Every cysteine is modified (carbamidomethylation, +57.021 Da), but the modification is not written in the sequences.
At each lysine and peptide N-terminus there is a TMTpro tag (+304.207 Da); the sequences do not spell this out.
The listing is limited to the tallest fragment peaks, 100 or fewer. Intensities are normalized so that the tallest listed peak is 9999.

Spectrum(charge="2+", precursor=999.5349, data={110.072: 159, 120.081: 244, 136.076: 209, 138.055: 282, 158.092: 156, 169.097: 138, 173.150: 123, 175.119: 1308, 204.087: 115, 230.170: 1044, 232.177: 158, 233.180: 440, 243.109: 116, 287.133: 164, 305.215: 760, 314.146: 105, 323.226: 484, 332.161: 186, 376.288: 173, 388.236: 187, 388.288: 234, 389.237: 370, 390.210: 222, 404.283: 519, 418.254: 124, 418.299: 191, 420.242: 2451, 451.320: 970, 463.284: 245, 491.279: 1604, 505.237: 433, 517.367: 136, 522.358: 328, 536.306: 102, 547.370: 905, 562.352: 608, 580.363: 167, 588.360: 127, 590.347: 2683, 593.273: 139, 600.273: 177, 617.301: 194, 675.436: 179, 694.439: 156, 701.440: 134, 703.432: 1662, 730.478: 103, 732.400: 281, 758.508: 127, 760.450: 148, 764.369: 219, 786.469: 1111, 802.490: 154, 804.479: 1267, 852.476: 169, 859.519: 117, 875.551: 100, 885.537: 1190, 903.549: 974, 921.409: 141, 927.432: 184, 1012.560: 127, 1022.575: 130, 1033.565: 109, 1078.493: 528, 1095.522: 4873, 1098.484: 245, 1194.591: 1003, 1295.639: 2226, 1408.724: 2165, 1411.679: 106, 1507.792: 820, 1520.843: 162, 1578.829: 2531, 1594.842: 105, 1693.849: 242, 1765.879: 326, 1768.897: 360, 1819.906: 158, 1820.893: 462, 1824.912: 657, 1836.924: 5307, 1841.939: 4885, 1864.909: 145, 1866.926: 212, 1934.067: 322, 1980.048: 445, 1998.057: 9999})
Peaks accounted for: y1 (175.119) | y5 (617.301) | y6 (764.369) | y7 (927.432) | y9 (1095.522) | y10 (1194.591) | y11 (1295.639) | y12 (1408.724) | y13 (1507.792) | y14 (1578.829) | b1 (420.242) | b2 (491.279) | b3 (590.347) | b4 (703.432) | b5 (804.479) | b6 (903.549) | y1-NH3 (158.092) | y2-NH3 (287.133) | y5-NH3 (600.273) | y9-NH3 (1078.493) | b5-H2O (786.469) | b6-H2O (885.537) | a2 (463.284) | a3 (562.352) | a4 (675.436) | a6 (875.551) | parent (1998.057) | internal-PA (169.097) | internal-NQ (243.109) | internal-NQA (314.146) | internal-PAY (332.161) | internal-PAYFN (593.273) | immonium F (120.081) | immonium Y (136.076) | tag ion (305.215)
Top hit: DAVITVPAYFNQAER (0.99)
PTMs: only the fixed ones
Molecular formula: C84[13C]7H141N21[15N]2O27
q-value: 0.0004
Source protein: Hypoxia up-regulated protein 1 (HYOU1, A0A9F2RAI7)
Order taken from the database: P7-A8, N11-E14

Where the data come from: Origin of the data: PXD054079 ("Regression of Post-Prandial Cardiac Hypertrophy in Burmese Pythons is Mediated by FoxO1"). organism=Python bivittatus. Protease: trypsin. The peptides were measured on Q Exactive HF-X. Note that fragments of known charge are reported as if singly charged.